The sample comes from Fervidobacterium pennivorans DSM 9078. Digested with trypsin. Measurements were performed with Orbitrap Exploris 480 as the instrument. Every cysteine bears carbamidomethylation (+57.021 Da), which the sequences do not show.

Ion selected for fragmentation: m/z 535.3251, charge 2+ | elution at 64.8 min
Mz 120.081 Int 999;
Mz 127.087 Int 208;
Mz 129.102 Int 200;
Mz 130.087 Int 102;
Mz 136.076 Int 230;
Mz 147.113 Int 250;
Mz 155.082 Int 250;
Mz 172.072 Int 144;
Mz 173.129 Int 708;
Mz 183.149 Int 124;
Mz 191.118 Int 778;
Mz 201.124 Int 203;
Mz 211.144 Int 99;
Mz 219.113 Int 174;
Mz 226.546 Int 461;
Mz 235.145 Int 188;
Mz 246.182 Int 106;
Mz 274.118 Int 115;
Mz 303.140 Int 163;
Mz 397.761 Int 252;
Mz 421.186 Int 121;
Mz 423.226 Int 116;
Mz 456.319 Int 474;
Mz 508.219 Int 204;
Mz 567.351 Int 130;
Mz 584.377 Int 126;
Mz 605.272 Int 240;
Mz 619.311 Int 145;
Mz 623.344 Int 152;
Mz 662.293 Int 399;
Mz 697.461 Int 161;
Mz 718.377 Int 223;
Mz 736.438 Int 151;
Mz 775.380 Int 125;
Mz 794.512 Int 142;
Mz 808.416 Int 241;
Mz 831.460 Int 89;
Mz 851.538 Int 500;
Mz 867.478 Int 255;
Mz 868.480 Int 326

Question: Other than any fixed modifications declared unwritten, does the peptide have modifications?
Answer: No, nothing to report.

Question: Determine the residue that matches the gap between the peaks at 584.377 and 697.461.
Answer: Observed 113.084, residue mass 113.084, matched to leucine or isoleucine (L/I).

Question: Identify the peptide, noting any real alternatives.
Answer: {"AFGPIQPLVK": "99%"}

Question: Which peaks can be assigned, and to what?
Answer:
120.081 → imm. F
127.087 → internal-GP-CO
129.102 → y1-H2O
130.087 → y1-NH3
147.113 → y1
155.082 → internal-GP
183.149 → internal-PI-CO
191.118 → a2
211.144 → internal-PI
219.113 → b2
246.182 → y2
397.761 → y7++
456.319 → y4
567.351 → y5-NH3
584.377 → y5
697.461 → y6
794.512 → y7
851.538 → y8

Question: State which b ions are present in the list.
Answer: b2.

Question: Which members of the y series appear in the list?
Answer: y1, y2, y4, y5, y6, y7 and y8.